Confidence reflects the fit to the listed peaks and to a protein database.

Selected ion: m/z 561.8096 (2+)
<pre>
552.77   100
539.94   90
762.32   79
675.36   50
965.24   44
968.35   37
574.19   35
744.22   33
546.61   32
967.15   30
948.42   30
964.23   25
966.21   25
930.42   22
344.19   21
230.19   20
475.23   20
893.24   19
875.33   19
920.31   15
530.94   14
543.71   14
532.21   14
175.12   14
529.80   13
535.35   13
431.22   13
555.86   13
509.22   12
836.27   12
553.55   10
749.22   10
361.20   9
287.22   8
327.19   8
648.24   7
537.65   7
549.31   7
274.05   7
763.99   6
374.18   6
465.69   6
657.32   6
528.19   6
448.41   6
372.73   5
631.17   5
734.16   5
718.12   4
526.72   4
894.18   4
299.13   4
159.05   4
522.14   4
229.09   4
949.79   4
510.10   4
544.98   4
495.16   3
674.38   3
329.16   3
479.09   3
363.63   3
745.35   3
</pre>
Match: [TMT6plex]-GSTVTSWR
How sure: 99%
Modifications: a TMT 6/10/11-plex tag on the N-terminus
Monoisotopic mass: 1121.6032 Da
Precursor error: +1.3 ppm
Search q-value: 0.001
Organism: Mus musculus
Precursor neutral mass: 1121.605 Da
Order taken from the database: none
Labelled peaks: 159.05 is immonium W | 175.12 is y1 | 287.22 is b1 | 344.19 is y2-NH3 | 361.20 is y2 | 374.18 is b2 | 431.22 is y3-NH3 | 475.23 is b3 | 532.21 is y4-NH3 | 549.31 is y4 | 552.77 is precursor-H2O++ | 574.19 is b4 | 631.17 is y5-NH3 | 648.24 is y5 | 657.32 is b5-H2O | 675.36 is b5 | 749.22 is y6 | 762.32 is b6 | 836.27 is y7 | 930.42 is b7-H2O | 948.42 is b7

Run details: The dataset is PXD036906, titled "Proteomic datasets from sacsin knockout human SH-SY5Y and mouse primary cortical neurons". Sample from Mus musculus. Digestion enzyme: trypsin. The peptide ions were fragmented by CID. The fragment scans are low resolution (about ±0.5 m/z).